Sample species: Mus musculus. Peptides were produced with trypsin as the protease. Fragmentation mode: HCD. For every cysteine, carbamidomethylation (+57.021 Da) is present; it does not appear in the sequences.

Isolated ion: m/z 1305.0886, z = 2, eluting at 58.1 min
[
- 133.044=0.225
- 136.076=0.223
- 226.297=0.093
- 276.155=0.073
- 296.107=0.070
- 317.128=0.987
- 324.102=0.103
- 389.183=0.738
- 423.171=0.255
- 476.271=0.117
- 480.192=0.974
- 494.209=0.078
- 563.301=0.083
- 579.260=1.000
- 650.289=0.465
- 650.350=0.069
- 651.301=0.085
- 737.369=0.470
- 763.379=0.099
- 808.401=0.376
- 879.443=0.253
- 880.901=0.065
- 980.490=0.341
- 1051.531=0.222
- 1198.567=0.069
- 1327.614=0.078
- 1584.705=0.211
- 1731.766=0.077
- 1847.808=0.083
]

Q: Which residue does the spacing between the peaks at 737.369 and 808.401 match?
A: Observed difference: 71.032. Matching residue: alanine (A). Residue mass: 71.037.

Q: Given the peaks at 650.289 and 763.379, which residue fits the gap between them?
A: The gap equals 113.090 and corresponds to leucine or isoleucine (L/I), which has a residue mass of 113.084.

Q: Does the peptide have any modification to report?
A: Yes. Mods: carbamylation on the N-terminus and oxidation on M12.

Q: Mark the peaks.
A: 579.260 (b4+), 317.128 (b2+), 480.192 (b3+), 737.369 (y7+), 650.289 (b5+), 808.401 (y8+), 980.490 (y10+), 423.171 (int CYV), 879.443 (y9+), 133.044 (C(cam) immonium), 136.076 (Y immonium), 1051.531 (y11+), 1584.705 (y15+), 476.271 (y4+), 324.102 (int CY), 763.379 (b6+), 563.301 (y5+), 494.209 (int CYVA), 1327.614 (y13+), 1731.766 (y16+), 276.155 (y2+), 296.107 (int CY-CO), 1198.567 (y12+)

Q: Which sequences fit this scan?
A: [Carbamyl]-LCYVALDFEQEM[Oxidation]ATAASSSSLEK
Match probability: 90%

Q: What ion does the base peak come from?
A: Identity of m/z 579.260: b4+ - the first 4 residues (LCYV), charge 1+.

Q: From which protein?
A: Actin, cytoplasmic 2 (Actg1, P63260), residues 216 to 238; number of other genes with the same peptide: 1.